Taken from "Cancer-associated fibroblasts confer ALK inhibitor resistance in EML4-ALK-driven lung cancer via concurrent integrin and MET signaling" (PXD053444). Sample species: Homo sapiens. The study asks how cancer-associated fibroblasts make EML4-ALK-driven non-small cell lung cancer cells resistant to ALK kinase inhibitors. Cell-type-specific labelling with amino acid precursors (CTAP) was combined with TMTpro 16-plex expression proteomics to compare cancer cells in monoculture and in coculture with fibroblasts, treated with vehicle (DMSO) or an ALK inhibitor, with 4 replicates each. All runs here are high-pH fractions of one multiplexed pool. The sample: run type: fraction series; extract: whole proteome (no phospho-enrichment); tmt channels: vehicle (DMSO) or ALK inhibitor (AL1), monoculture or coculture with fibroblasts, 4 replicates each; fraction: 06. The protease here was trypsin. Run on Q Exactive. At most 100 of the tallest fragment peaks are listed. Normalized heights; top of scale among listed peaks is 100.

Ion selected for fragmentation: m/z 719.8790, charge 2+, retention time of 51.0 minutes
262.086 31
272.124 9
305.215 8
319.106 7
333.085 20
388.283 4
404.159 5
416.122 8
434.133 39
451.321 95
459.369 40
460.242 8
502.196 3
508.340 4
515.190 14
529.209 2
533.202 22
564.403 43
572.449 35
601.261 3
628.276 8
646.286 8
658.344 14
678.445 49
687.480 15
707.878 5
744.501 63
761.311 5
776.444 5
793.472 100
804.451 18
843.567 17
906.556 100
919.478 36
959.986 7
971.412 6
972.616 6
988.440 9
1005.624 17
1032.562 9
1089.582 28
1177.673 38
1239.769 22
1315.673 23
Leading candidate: TC[Carbamidomethyl]GDVLDNLK[TMTpro]
Confidence: near certain
Alternative assignments: none in contention
PTMs: carbamidomethylation on C2 and a TMTpro tag on K10 | Observed mass: 1437.743 Da | Order taken from the database: T1-C2
Annotated peaks:
262.086 → b2+
272.124 → int(GDV)
305.215 → whole tag
319.106 → b3+
333.085 → int(C[Carbamidomethyl]GD)
416.122 → b4-H2O+
434.133 → b4+
451.321 → y1+
515.190 → b5-H2O+
533.202 → b5+
564.403 → y2+
628.276 → b6-H2O+
646.286 → b6+
678.445 → y3+
761.311 → b7+
776.444 → y4-NH3+
793.472 → y4+
906.556 → y5+
971.412 → b9-NH3+
988.440 → b9+
1005.624 → y6+
1177.673 → y8+